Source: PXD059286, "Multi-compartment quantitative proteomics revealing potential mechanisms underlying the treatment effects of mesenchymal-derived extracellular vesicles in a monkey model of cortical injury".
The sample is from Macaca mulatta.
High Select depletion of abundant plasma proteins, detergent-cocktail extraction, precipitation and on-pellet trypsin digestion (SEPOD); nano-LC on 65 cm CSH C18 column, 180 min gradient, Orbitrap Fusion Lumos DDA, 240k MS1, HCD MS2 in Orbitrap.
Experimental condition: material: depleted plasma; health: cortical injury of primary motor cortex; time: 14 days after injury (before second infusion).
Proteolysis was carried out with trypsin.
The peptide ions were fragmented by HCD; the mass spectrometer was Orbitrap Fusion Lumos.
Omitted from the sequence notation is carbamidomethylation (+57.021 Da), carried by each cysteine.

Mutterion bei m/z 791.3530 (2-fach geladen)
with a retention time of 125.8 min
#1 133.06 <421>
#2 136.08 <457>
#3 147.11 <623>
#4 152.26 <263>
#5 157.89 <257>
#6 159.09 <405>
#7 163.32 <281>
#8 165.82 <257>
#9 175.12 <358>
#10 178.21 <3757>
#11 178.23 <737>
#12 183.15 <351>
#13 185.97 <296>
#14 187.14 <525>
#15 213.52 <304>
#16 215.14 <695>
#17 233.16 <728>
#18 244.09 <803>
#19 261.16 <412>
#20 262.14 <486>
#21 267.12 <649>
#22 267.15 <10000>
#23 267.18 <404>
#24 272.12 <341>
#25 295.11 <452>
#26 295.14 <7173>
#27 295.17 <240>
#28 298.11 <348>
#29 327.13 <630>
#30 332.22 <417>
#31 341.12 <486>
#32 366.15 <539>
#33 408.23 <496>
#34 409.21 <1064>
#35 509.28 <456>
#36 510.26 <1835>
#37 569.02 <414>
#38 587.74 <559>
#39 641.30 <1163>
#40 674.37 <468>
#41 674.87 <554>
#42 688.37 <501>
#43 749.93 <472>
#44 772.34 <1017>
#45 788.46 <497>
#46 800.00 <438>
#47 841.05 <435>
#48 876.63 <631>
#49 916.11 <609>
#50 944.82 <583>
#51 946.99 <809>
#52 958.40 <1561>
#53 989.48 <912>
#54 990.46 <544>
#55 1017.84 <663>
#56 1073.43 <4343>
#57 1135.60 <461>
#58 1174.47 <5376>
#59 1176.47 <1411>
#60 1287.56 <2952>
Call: FFLTN(deam)GEMMTFDK, 99%
Modified residues: deamidation on N5 | Elemental formula: C72H104N14O22S2 | Precursor mass error: +1.5 ppm | Matched intensity: 63% | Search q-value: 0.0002
What each peak is:
- y1, 147.11
- y2, 262.14
- y3, 409.21
- y4, 510.26
- y5, 641.30
- y6, 772.34
- y8, 958.40
- y9, 1073.43
- y10, 1174.47
- y10++, 587.74
- y11, 1287.56
- b2, 295.14
- b3, 408.23
- b4, 509.28
- a2, 267.15
- LT-CO internal, 187.14
- LT internal, 215.14
- FL-CO internal, 233.16
- FL internal, 261.16